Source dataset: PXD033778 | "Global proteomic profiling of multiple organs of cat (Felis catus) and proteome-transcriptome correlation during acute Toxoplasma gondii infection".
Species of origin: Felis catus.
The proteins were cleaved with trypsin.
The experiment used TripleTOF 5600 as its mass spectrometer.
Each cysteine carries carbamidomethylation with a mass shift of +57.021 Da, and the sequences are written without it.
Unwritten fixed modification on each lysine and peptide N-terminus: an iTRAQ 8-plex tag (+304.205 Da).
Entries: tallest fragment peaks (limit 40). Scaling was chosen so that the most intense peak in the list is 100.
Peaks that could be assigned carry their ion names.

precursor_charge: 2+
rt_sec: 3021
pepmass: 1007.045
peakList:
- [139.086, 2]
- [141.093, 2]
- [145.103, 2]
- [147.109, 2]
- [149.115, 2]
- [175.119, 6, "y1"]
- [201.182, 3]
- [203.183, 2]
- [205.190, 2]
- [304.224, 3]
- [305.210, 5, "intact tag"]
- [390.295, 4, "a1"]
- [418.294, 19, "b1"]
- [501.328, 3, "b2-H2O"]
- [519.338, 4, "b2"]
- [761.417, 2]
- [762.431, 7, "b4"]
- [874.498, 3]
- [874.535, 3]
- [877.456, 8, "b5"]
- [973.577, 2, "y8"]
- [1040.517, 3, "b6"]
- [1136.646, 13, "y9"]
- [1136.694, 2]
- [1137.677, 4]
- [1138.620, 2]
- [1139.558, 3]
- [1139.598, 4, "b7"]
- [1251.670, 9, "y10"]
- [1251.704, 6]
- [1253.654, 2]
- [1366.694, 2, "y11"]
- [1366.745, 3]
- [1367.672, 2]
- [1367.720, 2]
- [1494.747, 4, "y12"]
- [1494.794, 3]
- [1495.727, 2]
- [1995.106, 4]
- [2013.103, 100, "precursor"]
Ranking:
- LTQDDYVLTQMILR	99%
Molecular formula: C82[13C]7H149N22[15N]O27S
Intensity explained: 75%
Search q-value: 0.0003
Protein: BD-FAE-like domain-containing protein (AFMID, A0ABI7ZWC9)
Position in protein: 324-337
Organism: Felis catus
Neutral mass: 2012.075 Da
Order taken from the database: L8-L13